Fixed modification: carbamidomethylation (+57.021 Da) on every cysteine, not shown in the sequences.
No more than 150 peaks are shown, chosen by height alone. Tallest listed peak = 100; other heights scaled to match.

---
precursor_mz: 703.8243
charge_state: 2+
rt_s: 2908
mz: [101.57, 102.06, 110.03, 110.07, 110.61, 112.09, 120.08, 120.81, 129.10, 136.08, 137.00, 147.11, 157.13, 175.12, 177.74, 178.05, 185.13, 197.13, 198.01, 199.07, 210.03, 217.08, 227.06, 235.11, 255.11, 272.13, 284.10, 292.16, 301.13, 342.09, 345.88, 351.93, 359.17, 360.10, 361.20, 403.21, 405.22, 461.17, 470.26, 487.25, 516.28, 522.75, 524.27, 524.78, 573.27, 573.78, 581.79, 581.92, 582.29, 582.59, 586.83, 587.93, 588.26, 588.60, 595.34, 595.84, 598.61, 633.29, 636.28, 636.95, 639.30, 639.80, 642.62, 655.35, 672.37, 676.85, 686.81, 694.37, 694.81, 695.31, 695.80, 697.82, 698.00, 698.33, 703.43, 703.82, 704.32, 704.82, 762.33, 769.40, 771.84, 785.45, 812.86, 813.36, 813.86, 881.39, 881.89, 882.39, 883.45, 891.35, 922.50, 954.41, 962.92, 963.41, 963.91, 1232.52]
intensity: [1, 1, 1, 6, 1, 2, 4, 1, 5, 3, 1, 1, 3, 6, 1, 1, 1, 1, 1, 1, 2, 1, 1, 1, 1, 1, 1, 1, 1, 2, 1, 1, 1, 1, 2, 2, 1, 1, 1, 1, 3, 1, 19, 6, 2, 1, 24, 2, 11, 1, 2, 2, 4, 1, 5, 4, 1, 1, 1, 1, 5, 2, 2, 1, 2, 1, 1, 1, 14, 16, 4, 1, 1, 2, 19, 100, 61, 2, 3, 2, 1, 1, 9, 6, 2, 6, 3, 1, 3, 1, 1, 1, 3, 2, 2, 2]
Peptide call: EDDFNNRLNNR - very high
Formula: C56H87N21O22
Calculated monoisotopic mass: 1405.6335 Da
Matched intensity: 66%
Cleavages seen: 6 of 10
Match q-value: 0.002
From protein: Mitochondrial disaggregase (CLPB, Q9H078)
Position in protein: 251-261
Neutral mass: 1405.634 Da
Residues the ladder does not order: F4-R7
Peak assignments:
175.12	y1
403.21	y3
516.28	y4
524.27	y8^2
581.79	y9^2
639.30	y10^2
360.10	b3
891.35	b7
1232.52	b10
272.13	y2-NH3
655.35	y5-NH3
769.40	y6-NH3
883.45	y7-NH3
573.27	y9-NH3^2
227.06	b2-H2O
342.09	b3-H2O
102.06	a1
217.08	a2
694.81	p-H2O^2
695.31	p-NH3^2
703.82	p^2
112.09	Imm-R-NH3
120.08	Imm-F
524.78	y8^2 13C
573.78	y9-NH3^2 13C
582.29	y9^2 13C
639.80	y10^2 13C
704.32	p^2 13C
704.82	p^2 13C2

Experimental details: The study covers Homo sapiens and Mus musculus. The sample was digested using trypsin. The spectra were recorded on Q Exactive.